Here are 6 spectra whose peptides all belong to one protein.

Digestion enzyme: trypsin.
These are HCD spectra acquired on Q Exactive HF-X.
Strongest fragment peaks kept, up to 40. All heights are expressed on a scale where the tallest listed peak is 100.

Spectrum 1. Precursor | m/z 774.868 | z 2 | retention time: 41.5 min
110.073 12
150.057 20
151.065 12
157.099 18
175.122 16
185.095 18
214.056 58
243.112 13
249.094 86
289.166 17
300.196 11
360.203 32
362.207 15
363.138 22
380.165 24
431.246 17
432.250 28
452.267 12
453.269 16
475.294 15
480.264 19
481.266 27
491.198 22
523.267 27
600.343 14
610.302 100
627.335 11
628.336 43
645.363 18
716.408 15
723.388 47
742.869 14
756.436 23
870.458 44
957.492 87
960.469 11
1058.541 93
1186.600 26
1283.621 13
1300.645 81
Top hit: TM(+15.99)NQTSFISYANR, 99%
Annotated peaks: 175.12 is y1 +R; 289.17 is y2 +N; 360.20 is y3 +A; 523.27 is y4 +Y; 610.30 is y5 +S; 723.39 is y6 +I; 870.46 is y7 +F; 957.49 is y8 +S; 1058.54 is y9 +T; 1186.60 is y10 +Q; 1300.65 is y11 +N; 249.09 is b2 +TM(+15.99); 363.14 is b3 +N; 491.20 is b4 +Q; 1283.62 is y11-17; 185.10 is b2-64; 742.87 is precursor-64(2+); 243.11 is int NQ

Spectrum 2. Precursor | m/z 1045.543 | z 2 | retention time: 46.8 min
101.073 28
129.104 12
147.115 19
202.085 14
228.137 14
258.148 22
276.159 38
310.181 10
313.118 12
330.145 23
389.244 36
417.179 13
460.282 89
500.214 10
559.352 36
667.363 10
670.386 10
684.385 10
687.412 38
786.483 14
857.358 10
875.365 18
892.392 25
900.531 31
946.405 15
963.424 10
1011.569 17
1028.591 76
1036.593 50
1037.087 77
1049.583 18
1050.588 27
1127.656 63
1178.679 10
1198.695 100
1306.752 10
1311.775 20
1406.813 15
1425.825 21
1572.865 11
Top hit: SNQSTM(+15.99)NLAVQNVQVAIEK, 99%
Annotated peaks: 147.12 is y1 +K; 276.16 is y2 +E; 389.24 is y3 +I; 460.28 is y4 +A; 559.35 is y5 +V; 687.41 is y6 +Q; 786.48 is y7 +V; 900.53 is y8 +N; 1028.59 is y9 +Q; 1127.66 is y10 +V; 1198.70 is y11 +A; 1311.78 is y12 +L; 1425.83 is y13 +N; 1572.87 is y14 +M(+15.99); 202.09 is b2 +SN; 330.15 is b3 +Q; 417.18 is b4 +S; 892.39 is b8; 963.42 is b9 +A; 129.10 is y1-18; 258.15 is y2-18; 670.39 is y6-17; 1011.57 is y9-17; 313.12 is b3-17; 500.21 is b5-18; 875.37 is b8-17; 946.41 is b9-17; 228.14 is int NL; 101.07 is imm Q

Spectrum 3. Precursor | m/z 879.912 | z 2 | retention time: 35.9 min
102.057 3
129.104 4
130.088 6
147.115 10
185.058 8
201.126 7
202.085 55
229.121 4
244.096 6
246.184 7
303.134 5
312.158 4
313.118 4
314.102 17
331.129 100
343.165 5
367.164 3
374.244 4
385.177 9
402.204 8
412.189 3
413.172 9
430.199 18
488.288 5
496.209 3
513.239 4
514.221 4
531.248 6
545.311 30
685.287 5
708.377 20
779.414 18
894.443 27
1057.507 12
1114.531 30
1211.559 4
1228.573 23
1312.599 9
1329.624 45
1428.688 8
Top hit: SNEVTNGYDAYGNQVK, 99%
Annotated peaks: 147.12 is y1 +K; 246.18 is y2 +V; 374.24 is y3 +Q; 488.29 is y4 +N; 545.31 is y5 +G; 708.38 is y6 +Y; 779.41 is y7 +A; 894.44 is y8 +D; 1057.51 is y9 +Y; 1114.53 is y10 +G; 1228.57 is y11 +N; 1329.62 is y12 +T; 1428.69 is y13 +V; 202.09 is b2 +SN; 331.13 is b3 +E; 430.20 is b4 +V; 531.25 is b5 +T; 129.10 is y1-18; 130.09 is y1-17; 1312.60 is y12-17; 185.06 is b2-17; 313.12 is b3-18; 314.10 is b3-17; 412.19 is b4-18; 413.17 is b4-17; 513.24 is b5-18; 514.22 is b5-17; 685.29 is b7-17; 303.13 is a3; 402.20 is a4; 201.13 is int VT; 229.12 is int EV; 244.10 is int NE; 343.17 is int NEV; 102.06 is imm E

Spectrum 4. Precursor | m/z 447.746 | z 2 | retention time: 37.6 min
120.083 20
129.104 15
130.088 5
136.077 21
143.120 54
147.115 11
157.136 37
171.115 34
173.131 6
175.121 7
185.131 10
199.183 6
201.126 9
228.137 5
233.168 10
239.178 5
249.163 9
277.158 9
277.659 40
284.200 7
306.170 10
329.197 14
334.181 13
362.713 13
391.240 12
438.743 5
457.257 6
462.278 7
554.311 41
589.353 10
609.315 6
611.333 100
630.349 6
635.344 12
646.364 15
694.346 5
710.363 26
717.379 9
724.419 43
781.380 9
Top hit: ALTM(+15.99)APFK, 99%
Annotated peaks: 147.12 is y1 +K; 391.24 is y3 +PF; 462.28 is y4 +A; 609.32 is y5 +M(+15.99); 710.36 is y6 +T; 185.13 is b2 +AL; 129.10 is y1-18; 130.09 is y1-17; 277.16 is y2-17; 646.36 is y6-64; 157.14 is a2; 438.74 is precursor-18(2+); 120.08 is imm F

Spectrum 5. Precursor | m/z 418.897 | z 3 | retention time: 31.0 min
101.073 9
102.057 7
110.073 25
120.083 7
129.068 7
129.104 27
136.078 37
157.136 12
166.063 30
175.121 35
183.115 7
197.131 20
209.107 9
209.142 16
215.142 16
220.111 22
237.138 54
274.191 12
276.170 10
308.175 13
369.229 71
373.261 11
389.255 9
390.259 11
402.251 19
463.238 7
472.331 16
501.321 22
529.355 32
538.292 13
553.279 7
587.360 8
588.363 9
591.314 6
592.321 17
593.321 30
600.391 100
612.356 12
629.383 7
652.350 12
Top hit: KYNGYQVQVR, 99%
Annotated peaks: 175.12 is y1 +R; 274.19 is y2 +V; 402.25 is y3 +Q; 501.32 is y4 +V; 629.38 is y5 +Q; 463.24 is b4; 612.36 is y5-17; 101.07 is imm Q; 136.08 is imm Y

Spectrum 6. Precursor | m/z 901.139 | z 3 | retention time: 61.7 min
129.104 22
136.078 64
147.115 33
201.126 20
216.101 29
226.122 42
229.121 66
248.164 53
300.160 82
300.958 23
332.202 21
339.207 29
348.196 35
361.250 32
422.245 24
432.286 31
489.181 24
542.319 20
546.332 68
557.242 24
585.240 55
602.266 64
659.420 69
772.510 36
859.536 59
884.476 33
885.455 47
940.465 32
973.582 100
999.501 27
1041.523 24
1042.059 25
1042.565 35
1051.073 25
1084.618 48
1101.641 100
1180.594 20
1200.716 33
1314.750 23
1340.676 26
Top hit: IDAMGNPQLTMNTNVQNSLLNALTK, 99%
Annotated peaks: 147.12 is y1 +K; 248.16 is y2 +T; 361.25 is y3 +L; 432.29 is y4 +A; 546.33 is y5 +N; 659.42 is y6 +L; 772.51 is y7 +L; 859.54 is y8 +S; 973.58 is y9 +N; 1101.64 is y10 +Q; 1200.72 is y11 +V; 1314.75 is y12 +N; 229.12 is b2 +ID; 300.16 is b3 +A; 602.27 is b6 +MGN; 940.47 is b9 +PQL; 1041.52 is b10 +T; 129.10 is y1-18; 1084.62 is y10-17; 542.32 is y10-18(2+); 1042.06 is y19-17(2+); 585.24 is b6-17; 201.13 is a2; 216.10 is int NT; 226.12 is int PQ; 339.21 is int PQL; 1042.57 is y19-17(2+)+i

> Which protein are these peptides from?
dextransucrase (KIJ07_01180, A0ABS7V231, Leuconostoc gelidum).